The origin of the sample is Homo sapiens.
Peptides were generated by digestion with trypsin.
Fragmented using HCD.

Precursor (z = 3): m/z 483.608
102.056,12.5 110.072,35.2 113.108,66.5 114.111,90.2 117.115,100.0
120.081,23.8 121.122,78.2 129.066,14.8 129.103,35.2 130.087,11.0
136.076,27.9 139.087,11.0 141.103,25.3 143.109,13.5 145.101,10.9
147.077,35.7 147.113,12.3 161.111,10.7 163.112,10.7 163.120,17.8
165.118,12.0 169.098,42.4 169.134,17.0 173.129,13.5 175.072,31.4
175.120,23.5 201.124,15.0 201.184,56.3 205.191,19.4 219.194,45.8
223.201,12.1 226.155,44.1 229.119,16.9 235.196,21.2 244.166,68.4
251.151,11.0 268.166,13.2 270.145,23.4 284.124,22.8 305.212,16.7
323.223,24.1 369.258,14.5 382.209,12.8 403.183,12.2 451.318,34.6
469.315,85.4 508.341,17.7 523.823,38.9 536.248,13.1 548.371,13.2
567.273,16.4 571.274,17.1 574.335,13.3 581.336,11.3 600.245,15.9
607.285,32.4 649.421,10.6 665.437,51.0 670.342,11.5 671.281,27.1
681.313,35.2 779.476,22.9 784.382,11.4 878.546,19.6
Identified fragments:
  129.103 y1-H2O
  130.087 y1-NH3
  147.077 a2
  147.113 y1
  175.072 b2
  226.155 y2-H2O
  244.166 y2
  268.166 internal PAV
  270.145 b3-H2O
  284.124 internal DPA
  382.209 internal PAVN
  403.183 b4
  469.315 y4
  523.823 y10^2
  571.274 b6
  581.336 y11^2
  665.437 y6
  670.342 b7
  779.476 y7
  784.382 b8
  878.546 y8
Rank 1: SSLDPAVNPVPKPK (99%)
Share of listed intensity explained: 34% | Cleavages seen: 9 of 13 | Precursor neutral mass: 1447.802 Da